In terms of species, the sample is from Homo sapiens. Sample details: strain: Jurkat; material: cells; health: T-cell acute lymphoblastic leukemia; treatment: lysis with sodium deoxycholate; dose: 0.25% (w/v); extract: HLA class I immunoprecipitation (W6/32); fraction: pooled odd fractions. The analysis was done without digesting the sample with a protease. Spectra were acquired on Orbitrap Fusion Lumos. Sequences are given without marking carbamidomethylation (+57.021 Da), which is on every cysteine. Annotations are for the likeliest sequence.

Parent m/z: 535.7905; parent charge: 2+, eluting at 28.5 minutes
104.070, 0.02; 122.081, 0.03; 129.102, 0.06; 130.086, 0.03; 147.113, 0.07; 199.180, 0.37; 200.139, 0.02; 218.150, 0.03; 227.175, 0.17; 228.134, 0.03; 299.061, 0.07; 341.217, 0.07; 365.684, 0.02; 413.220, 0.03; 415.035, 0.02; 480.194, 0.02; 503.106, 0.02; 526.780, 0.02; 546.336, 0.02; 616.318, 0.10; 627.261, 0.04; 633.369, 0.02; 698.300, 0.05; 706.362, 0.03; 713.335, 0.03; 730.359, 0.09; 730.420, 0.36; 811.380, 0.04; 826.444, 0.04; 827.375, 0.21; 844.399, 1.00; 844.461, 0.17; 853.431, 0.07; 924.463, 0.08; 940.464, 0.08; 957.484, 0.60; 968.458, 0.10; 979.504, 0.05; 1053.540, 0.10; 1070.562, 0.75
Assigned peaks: {"y1": 147.113, "y2": 218.150, "y5": 616.318, "y6": 730.359, "y6++": 365.684, "y7": 844.399, "y8": 957.484, "b2": 227.175, "b3": 341.217, "b6": 706.362, "b7": 853.431, "b8": 924.463, "y1-H2O": 129.102, "y1-NH3": 130.086, "y2-H2O": 200.139, "y6-NH3": 713.335, "y7-NH3": 827.375, "y8-NH3": 940.464, "a2": 199.180, "prec-H2O++": 526.780, "internal IN": 228.134, "internal NNHN": 480.194}
Top candidate: IINNHNFAK (0.99)
PTMs: none | Chemical formula: C48H75N15O13 | Calculated mass: 1069.5669 Da | Mass error: -0.4 ppm | Backbone bonds with an ion: 7 of 8 | Protein match: Caspase-8 (CASP8, Q14790) | Measured neutral mass: 1069.566 Da | Order not shown by the fragments: H5-N6